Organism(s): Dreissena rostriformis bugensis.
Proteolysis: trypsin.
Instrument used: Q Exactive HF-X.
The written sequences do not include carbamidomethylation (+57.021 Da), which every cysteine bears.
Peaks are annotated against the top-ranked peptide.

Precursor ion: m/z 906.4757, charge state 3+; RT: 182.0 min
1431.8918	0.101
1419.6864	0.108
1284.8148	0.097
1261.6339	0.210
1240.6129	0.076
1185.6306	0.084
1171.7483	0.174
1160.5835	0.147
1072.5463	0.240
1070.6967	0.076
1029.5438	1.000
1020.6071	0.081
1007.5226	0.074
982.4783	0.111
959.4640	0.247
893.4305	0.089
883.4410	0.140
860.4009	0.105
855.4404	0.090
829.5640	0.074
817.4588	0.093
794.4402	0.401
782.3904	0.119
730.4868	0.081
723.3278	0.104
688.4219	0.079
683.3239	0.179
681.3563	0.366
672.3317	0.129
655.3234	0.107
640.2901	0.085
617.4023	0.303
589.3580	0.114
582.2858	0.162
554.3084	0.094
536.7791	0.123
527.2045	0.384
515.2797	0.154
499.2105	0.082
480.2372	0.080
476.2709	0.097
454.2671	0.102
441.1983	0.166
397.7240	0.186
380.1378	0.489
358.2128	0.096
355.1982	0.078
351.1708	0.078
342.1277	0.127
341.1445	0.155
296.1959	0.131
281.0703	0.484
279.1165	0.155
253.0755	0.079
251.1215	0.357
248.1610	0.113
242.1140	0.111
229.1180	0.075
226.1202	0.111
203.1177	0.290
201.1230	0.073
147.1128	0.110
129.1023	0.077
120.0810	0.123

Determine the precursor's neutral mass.
(m/z − 1.00728) × 3 = 2716.405 Da.

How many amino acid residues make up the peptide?
Length: 24 residues.

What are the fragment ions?
147.1128: y1 +K, 248.1610: y2 +T, 476.2709: y4 +EV, 589.3580: y5 +L, 688.4219: y6 +V, 817.4588: y7 +E, 1029.5438: y9 +PD, 515.2797: y9(2+), 1160.5835: y10 +M, 1261.6339: y11 +T, 1419.6864: y13 +SA, 279.1165: b2 +FM, 860.4009: b7, 959.4640: b8 +V, 1072.5463: b9 +I, 1185.6306: b10 +L, 129.1023: y1-H2O, 251.1215: a2, 341.1445: int. PQD, 342.1277: int. PDE, 441.1983: int. PDEV, 582.2858: int. PQDIQ, 681.3563: int. PQDIQV, 683.3239: int. PDEVLE, 120.0810: imm. F

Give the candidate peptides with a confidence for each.
* FMPQDIQVILLSATMPDEVLEVTK, near certain

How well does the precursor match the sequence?
A theoretical m/z of 906.4762 puts the error at -0.5 ppm.

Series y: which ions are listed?
y1, y2, y4, y5, y6, y7, y9, y10, y11 and y13.